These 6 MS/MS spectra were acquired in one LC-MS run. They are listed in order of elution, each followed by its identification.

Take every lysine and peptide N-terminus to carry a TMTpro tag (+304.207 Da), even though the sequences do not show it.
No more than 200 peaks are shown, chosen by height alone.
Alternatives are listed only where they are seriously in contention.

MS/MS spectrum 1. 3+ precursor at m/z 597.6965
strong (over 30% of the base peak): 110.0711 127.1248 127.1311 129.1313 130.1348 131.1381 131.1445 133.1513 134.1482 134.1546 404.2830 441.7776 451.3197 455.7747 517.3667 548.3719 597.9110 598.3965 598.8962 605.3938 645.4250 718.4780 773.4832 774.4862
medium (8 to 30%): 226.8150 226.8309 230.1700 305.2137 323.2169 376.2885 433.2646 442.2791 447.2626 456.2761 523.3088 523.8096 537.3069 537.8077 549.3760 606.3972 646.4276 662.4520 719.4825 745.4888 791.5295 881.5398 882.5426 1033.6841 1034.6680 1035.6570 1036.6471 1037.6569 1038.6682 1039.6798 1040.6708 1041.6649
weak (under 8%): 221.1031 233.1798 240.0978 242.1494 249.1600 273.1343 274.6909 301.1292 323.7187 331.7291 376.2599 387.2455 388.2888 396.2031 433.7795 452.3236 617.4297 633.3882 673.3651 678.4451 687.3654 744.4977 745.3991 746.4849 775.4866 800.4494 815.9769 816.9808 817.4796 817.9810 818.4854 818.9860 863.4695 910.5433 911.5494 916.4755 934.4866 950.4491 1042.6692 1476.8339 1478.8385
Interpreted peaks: y1 +K (451.3197); y2 +P (548.3719); y2 2+ (274.6909); y3 +G (605.3938); y4 +L (718.4780); y5 +Y (881.5398); b1 +V (404.2830); b2 +L (517.3667); b3 +Q (645.4250); b4 +Q (773.4832); b5 +H (910.5433); b5 2+ (455.7747); b6 2+ +Y (537.3069); b5-NH3 2+ (447.2626); a1 (376.2885); a3 (617.4297); a4 (745.4888); a5 (882.5426); int(LQ) (242.1494); int(HY-CO) (273.1343); int(HY) (301.1292); H immonium (110.0711); whole tag (305.2137); tag reporter (127.1248); tag reporter (127.1311); tag reporter (129.1313); tag reporter (130.1348); tag reporter (131.1381); tag reporter (131.1445); tag reporter (133.1513); tag reporter (134.1482); tag reporter (134.1546); y1 isotope (452.3236); b5 2+ isotope (456.2761); b6 2+ isotope (537.8077); y2 isotope (549.3760); y3 isotope (606.3972); b3 isotope (646.4276); y4 isotope (719.4825); b4 isotope (774.4862); b4 2nd isotope (775.4866); b5 isotope (911.5494)
Candidates, best first:
1) VLQQHYLGPK, near certain
Monoisotopic mass: 1790.0700 Da; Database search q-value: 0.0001; Protein match: Polar flagellar assembly protein FliO (fliO, Q6MI48); Order not fixed by the main ion series: none

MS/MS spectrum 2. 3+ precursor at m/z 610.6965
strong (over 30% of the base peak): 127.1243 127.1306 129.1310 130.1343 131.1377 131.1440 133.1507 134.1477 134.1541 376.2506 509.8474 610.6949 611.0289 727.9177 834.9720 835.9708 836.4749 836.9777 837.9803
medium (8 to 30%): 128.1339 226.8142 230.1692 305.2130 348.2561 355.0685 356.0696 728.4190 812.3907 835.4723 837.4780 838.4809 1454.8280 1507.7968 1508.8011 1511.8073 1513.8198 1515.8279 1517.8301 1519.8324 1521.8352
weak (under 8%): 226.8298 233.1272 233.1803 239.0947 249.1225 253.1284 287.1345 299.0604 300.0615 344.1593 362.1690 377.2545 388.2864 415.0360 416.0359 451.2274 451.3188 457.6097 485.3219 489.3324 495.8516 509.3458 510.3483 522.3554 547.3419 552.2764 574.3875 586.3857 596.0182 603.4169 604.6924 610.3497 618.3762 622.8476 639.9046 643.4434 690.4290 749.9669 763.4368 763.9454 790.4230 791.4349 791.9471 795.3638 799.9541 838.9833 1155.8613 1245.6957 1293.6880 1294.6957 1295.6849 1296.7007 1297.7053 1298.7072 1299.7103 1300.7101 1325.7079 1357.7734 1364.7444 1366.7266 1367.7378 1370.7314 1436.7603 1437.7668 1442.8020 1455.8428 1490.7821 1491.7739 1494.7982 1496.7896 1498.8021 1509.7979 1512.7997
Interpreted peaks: y3 +FER (451.2274); y4 +T (552.2764); y6 +PY (812.3907); y7 2+ +K (622.8476); y8 +L (1357.7734); y9 +P (1454.8280); y9 2+ (727.9177); b1 +A (376.2506); b3 +PL (586.3857); b4 2+ +K (509.8474); b6 2+ +PY (639.9046); b7 2+ +T (690.4290); y2-NH3 (287.1345); y6-NH3 (795.3638); a1 (348.2561); precursor-H2O 3+ (604.6924); precursor 3+ (610.6949); int(PYT-H2O) (344.1593); int(PYT) (362.1690); int(PLK) (643.4434); whole tag (305.2130); tag reporter (127.1243); tag reporter (127.1306); tag reporter (128.1339); tag reporter (129.1310); tag reporter (130.1343); tag reporter (131.1377); tag reporter (131.1440); tag reporter (133.1507); tag reporter (134.1477); tag reporter (134.1541); b1 isotope (377.2545); b4 2+ isotope (510.3483); precursor 3+ isotope (611.0289); y9 2+ isotope (728.4190); y9 isotope (1455.8428)
Candidates, best first:
1) APLKPYTFER, near certain
Monoisotopic mass: 1829.0697 Da; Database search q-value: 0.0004; Protein match: NADP-dependent alcohol dehydrogenase (adhA, Q6MPF5); Order not fixed by the main ion series: P5-Y6, F8-R10

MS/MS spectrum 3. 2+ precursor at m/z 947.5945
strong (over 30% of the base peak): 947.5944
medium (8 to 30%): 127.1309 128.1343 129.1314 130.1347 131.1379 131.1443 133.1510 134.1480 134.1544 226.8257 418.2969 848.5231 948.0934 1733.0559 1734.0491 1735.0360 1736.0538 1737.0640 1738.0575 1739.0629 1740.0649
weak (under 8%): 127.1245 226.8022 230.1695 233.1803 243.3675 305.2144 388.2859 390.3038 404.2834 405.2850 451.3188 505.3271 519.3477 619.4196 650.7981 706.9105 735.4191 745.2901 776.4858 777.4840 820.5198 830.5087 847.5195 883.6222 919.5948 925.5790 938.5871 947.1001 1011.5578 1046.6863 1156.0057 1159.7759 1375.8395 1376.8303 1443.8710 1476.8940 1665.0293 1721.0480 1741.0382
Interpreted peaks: y1 +K (451.3188); y2 +K (883.6222); y3 +Y (1046.6863); y4 +L (1159.7759); y6 +SE (1375.8395); y7 +T (1476.8940); b1 +L (418.2969); b2 +T (519.3477); b4 +SE (735.4191); b6 +LY (1011.5578); b7 +K (1443.8710); b5-H2O (830.5087); a1 (390.3038); precursor-H2O 2+ (938.5871); precursor 2+ (947.5944); whole tag (305.2144); tag reporter (127.1245); tag reporter (127.1309); tag reporter (128.1343); tag reporter (129.1314); tag reporter (130.1347); tag reporter (131.1379); tag reporter (131.1443); tag reporter (133.1510); tag reporter (134.1480); tag reporter (134.1544); precursor 2+ isotope (948.0934)
Candidates, best first:
1) LTSELYKK, near certain
Monoisotopic mass: 1893.1757 Da; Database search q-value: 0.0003; Protein match: Chaperone protein DnaK (dnaK, Q6MNF8); Order not fixed by the main ion series: S3-E4

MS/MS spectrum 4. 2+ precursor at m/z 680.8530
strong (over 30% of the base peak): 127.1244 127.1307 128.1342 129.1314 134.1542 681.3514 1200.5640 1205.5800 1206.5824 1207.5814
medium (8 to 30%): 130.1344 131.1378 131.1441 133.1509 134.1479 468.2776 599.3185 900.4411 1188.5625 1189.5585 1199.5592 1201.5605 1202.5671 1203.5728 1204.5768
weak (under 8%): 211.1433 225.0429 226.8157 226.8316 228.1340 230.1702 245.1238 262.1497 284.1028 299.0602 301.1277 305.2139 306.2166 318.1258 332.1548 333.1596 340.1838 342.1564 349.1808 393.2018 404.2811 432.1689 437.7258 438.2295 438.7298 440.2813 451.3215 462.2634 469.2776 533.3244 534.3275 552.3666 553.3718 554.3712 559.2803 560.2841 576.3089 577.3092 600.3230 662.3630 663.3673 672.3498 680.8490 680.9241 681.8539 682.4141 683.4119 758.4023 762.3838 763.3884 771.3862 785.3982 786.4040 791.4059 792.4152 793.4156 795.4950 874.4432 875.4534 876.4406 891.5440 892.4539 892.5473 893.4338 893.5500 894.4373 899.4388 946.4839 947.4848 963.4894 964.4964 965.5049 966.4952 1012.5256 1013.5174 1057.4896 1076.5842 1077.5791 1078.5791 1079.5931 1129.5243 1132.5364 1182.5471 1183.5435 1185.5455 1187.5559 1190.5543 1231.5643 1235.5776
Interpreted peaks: y2 +SR (262.1497); y3 +S (349.1808); y4 +L (462.2634); y5 +N (576.3089); y6 +W (762.3838); y7 +M (893.4338); b1 +Y (468.2776); b2 +M (599.3185); b3 +W (785.3982); b4 +N (899.4388); b5 +L (1012.5256); y2-NH3 (245.1238); y3-NH3 (332.1548); y5-NH3 (559.2803); a1 (440.2813); precursor-NH3 2+ (672.3498); precursor 2+ (680.8490); whole tag (305.2139); tag reporter (127.1244); tag reporter (127.1307); tag reporter (128.1342); tag reporter (129.1314); tag reporter (130.1344); tag reporter (131.1378); tag reporter (131.1441); tag reporter (133.1509); tag reporter (134.1479); tag reporter (134.1542); whole tag isotope (306.2166); b1 isotope (469.2776); y5-NH3 isotope (560.2841); y5 isotope (577.3092); b2 isotope (600.3230); b3 isotope (786.4040)
Candidates, best first:
1) YMWNLSSR, very likely
Monoisotopic mass: 1359.6930 Da; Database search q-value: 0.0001; Protein match: Outer membrane protein beta-barrel domain-containing protein (Bd1542, Q6MMT1); Order not fixed by the main ion series: S7-R8
Probably co-isolated: VEEETALAPIETK, 3+, precursor 680.06. Ions: y1 (451.3215); b2 (533.3244); y2 (552.3666); b3 (662.3630); b4 (791.4059); y5 (891.5440); b5 (892.4539); b6 (963.4894); b7 (1076.5842)

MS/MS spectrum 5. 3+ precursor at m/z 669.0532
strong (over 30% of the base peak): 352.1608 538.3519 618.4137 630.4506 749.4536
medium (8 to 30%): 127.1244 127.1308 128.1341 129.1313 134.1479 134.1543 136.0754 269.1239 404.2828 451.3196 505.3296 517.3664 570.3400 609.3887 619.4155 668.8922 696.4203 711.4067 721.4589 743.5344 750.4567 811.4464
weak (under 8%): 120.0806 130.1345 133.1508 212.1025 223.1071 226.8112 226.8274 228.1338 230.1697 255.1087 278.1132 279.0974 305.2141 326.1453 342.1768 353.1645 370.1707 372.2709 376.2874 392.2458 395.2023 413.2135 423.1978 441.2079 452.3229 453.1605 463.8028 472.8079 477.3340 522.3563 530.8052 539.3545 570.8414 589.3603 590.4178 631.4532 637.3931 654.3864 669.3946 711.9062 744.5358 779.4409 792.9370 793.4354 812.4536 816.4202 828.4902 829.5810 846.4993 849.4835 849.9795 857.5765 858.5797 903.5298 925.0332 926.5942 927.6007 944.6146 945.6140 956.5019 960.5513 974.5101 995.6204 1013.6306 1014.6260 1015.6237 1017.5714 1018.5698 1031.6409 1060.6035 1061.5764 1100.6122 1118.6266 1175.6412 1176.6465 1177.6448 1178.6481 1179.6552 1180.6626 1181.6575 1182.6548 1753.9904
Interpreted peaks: y1 +K (451.3196); y2 +S (538.3519); y3 +A (609.3887); y4 +S (696.4203); y5 +D (811.4464); y6 +Y (974.5101); b1 +V (404.2828); b2 +I (517.3664); b3 +L (630.4506); b4 +L (743.5344); b5 +N (857.5765); b6 +S (944.6146); b7 +S (1031.6409); y6-H2O (956.5019); b6-H2O (926.5942); b7-H2O (1013.6306); a1 (376.2874); a5 (829.5810); int(SSYD) (453.1605); Y immonium (136.0754); whole tag (305.2141); tag reporter (127.1244); tag reporter (127.1308); tag reporter (128.1341); tag reporter (129.1313); tag reporter (130.1345); tag reporter (133.1508); tag reporter (134.1479); tag reporter (134.1543); y1 isotope (452.3229); y2 isotope (539.3545); b3 isotope (631.4532); b4 isotope (744.5358); y5 isotope (812.4536); b5 isotope (858.5797); b6-H2O isotope (927.6007); b6 isotope (945.6140); b7-H2O isotope (1014.6260); b7-H2O 2nd isotope (1015.6237)
Candidates, best first:
1) VILLNSSYDSASK, near certain
Monoisotopic mass: 2004.1389 Da; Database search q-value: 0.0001; Protein match: Uncharacterized protein (Bd3518, Q6MHM3); Order not fixed by the main ion series: none

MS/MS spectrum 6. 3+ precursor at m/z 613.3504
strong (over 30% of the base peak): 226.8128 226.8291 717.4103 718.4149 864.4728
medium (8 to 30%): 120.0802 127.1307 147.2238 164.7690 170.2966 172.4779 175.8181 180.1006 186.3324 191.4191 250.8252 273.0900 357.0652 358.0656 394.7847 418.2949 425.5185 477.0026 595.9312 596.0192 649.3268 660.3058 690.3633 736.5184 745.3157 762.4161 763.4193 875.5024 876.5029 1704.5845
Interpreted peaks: y5 (649.3268); y6 +L (762.4161); y7 +L (875.5024); b1 +I (418.2949); b4 +SPD (717.4103); b5 +F (864.4728); F immonium (120.0802); tag reporter (127.1307); b4 isotope (718.4149); y6 isotope (763.4193); y7 isotope (876.5029)
Candidates, best first:
1) ISPDFVLLEFTRP, near certain
Monoisotopic mass: 1837.0310 Da; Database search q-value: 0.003; Protein match: Glycosyltransferase RgtA/B/C/D-like domain-containing protein (Bd3831, Q6MGU0); Order not fixed by the main ion series: S2-D4, E9-P13

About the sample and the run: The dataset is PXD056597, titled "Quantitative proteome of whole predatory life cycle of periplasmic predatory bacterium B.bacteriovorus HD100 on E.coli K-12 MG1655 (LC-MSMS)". Sample source (organism): Bdellovibrio bacteriovorus HD100. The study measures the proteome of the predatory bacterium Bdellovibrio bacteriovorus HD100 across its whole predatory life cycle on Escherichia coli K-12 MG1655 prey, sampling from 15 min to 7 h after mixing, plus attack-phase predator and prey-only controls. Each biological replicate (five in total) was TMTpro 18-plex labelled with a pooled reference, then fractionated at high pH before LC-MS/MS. The digestion used trypsin. Data were collected on Orbitrap Fusion Lumos.